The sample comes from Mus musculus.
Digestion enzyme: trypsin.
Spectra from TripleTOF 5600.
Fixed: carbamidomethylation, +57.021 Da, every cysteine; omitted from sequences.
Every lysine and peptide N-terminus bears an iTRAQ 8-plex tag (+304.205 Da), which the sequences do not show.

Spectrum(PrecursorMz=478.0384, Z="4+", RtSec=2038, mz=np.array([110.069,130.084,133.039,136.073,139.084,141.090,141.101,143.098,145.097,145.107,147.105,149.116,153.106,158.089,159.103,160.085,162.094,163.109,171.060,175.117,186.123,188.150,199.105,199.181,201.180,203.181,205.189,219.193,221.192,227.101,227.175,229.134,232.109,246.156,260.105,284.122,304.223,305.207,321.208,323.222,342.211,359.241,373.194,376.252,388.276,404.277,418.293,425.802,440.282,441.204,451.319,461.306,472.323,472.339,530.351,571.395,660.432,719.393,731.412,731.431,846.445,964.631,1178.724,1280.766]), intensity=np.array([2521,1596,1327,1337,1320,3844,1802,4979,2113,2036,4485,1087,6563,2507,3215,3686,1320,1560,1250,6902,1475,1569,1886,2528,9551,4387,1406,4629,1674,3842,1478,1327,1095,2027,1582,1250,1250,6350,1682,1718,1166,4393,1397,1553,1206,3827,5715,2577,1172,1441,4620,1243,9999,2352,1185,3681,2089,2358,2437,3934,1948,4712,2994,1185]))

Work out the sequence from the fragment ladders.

The precursor sits at m/z 478.0384 with charge 4+, so the neutral mass is 1908.124 Da.

y ions in order from the C-terminus, measured from water plus a proton (19.018):
y1 175.117: +156.099 = R
y2 246.156: +71.039 = A
y3 359.241: +113.085 = L/I
y4 472.323: +113.082 = L/I
y5 571.395: +99.072 = V
y6 731.431: +160.036 = C(+57.02)
y7 846.445: +115.014 = D
MH+ exceeds the last y ion by 1062.69, corresponding to unidentified residues

From the N-terminus, the b series, with one proton (1.007) as its origin:
b1 418.293: +417.286 = L/I with the terminal +304.21
b3 964.631: +546.338 = a gap (could be K(+304.21) + N, in either order)
b5 1178.724: +214.093 = a gap (could be D + V, in either order)

Joining the ladders at b 964.631 and y 846.445: 99.06 = V

Result: L[gap 546.338]VDCVLLAR, incomplete where a mass is shown. L is written for L/I.

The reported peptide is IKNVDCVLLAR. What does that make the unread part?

K(itraq8)N weighs 546.343, for the gap of 546.338.
Whole peptide: calculated 1908.144 Da, measured 1908.124.

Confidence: almost certain, 99%
Matched peaks: 472.323 (y4), 175.117 (y1), 418.293 (b1), 964.631 (b3), 359.241 (y3), 731.431 (y6), 571.395 (y5), 1178.724 (b5), 425.802 (b2 2+), 158.089 (y1-NH3), 246.156 (y2), 846.445 (y7), 229.134 (y2-NH3), 342.211 (y3-NH3)